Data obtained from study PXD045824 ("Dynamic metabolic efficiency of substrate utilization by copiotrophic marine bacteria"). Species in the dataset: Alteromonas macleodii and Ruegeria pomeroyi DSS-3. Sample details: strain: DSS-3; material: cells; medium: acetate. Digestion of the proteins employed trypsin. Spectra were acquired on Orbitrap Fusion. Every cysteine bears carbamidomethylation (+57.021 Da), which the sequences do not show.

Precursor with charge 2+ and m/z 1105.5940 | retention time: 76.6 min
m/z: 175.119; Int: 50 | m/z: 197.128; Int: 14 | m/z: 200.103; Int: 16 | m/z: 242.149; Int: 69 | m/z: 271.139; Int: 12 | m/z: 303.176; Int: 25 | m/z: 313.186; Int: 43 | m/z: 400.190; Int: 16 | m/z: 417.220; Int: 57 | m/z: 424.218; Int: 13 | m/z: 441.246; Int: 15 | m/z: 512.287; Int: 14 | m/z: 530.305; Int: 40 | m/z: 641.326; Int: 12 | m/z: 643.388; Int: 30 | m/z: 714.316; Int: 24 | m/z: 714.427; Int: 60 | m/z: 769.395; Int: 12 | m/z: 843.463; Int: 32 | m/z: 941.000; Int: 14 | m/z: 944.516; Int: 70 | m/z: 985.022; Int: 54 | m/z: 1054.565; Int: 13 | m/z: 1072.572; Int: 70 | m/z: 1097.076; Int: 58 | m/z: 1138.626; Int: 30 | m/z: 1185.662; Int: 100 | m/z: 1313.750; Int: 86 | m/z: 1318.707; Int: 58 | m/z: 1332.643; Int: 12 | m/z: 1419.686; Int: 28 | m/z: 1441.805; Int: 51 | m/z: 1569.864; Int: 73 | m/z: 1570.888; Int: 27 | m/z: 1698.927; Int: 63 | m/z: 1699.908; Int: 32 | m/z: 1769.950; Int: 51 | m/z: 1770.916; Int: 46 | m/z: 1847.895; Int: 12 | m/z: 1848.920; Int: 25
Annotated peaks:
175.119,y1
303.176,y2
417.220,y3
530.305,y4
643.388,y5
714.427,y6
843.463,y7
944.516,y8
1072.572,y9
1185.662,y10
1313.750,y11
1441.805,y12
1569.864,y13
1698.927,y14
1769.950,y15
985.022,y17^2+
242.149,b3
313.186,b4
441.246,b5
512.287,b6
641.326,b7
769.395,b8
1138.626,b11
400.190,y3-17
1054.565,y9-18
941.000,y16-17^2+
424.218,b5-17
1097.076,precursor-17^2+
200.103,int AQ
271.139,int AQA
Best candidate: AAVAQAEQQKLQTEALLNQR
Confidence in the match: 0.99
Molecular formula: C93H160N30O32
Calculated mass: 2209.1815 Da
Mass error: -3.6 ppm
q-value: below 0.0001
Protein: Multidrug resistance protein MdtA-like barrel-sandwich hybrid domain-containing protein (SPO0111, Q5LWQ4)
Taxon: Ruegeria pomeroyi
Order not fixed by the main ion series: A1-V3